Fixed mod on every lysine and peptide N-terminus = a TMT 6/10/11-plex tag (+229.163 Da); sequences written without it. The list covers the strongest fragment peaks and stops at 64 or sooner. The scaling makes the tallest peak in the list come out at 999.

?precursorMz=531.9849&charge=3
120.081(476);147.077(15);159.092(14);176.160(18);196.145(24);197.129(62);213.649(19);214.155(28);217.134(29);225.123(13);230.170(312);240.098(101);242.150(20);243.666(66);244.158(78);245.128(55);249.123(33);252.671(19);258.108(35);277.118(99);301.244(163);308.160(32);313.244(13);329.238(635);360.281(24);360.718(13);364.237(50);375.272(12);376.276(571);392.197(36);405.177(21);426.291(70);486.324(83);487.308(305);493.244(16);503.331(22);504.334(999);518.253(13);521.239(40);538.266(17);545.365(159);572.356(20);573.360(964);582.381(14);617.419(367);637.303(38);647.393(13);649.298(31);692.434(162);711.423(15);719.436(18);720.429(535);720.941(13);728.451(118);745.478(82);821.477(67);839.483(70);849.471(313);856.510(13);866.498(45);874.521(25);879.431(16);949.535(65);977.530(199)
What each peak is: 376.276 y1+, 504.334 y2+, 252.671 y2++, 617.419 y3+, 745.478 y4+, 874.521 y5+, 329.238 b1+, 426.291 b2+, 573.360 b3+, 720.429 b4+, 849.471 b5+, 977.530 b6+, 486.324 y2-H2O+, 487.308 y2-NH3+, 244.158 y2-NH3++, 728.451 y4-NH3+, 856.510 y5-H2O+, 301.244 a1+, 545.365 a3+, 692.434 a4+, 821.477 a5+, 949.535 a6+, 214.155 internal QI-CO, 217.134 internal PF-CO, 240.098 internal EQ-H2O, 242.150 internal QI, 245.128 internal PF, 249.123 internal FE-CO, 258.108 internal EQ, 277.118 internal FE, 392.197 internal PFF, 405.177 internal FEQ, 521.239 internal PFFE, 649.298 internal PFFEQ, 120.081 imm(F), 230.170 cleaved tag
Likeliest peptide: VPFFEQIQK [99%]
Modifications: only the fixed ones; Bonds covered: 8 of 8; Taxon: Drosophila melanogaster; Order not fixed by the main ion series: none

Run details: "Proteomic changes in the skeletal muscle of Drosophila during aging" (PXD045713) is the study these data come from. This one is from Drosophila melanogaster. Sample conditions: run type: fraction series; strain: w1118; material: thorax (skeletal muscle), male; mixed conditions: age 1 week and 8 weeks; fraction: 12. Cleavage enzyme: trypsin. Fragmentation: HCD; instrument: Orbitrap Fusion.